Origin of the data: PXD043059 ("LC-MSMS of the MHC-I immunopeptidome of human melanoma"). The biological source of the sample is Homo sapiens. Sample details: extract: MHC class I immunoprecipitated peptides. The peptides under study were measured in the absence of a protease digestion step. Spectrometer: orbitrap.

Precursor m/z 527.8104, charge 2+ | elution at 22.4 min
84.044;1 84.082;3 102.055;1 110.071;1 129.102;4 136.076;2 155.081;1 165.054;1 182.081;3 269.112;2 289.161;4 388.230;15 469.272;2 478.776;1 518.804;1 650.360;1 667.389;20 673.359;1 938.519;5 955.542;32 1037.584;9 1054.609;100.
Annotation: 1054.609 p | 667.389 b6 | 388.230 y3 | 84.082 imm(K-NH3) | 469.272 b8++ | 673.359 y6 | 650.360 b6-NH3 | 518.804 p-H2O++
Sequence: KPRGIDNRV [strong]
Modified residues: none
Molecular formula: C44H79N17O13
Calculated mass: 1053.6043 Da
Precursor mass error: +1.8 ppm
Explained intensity: 68%
Cleavages seen: 3 of 8
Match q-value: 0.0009
Source protein: Large ribosomal subunit protein eL32 (RPL32, P62910)
Taxon: Homo sapiens
Measured neutral mass: 1053.606 Da
Residues the ladder does not order: K1-R3, G4-D6, N7-R8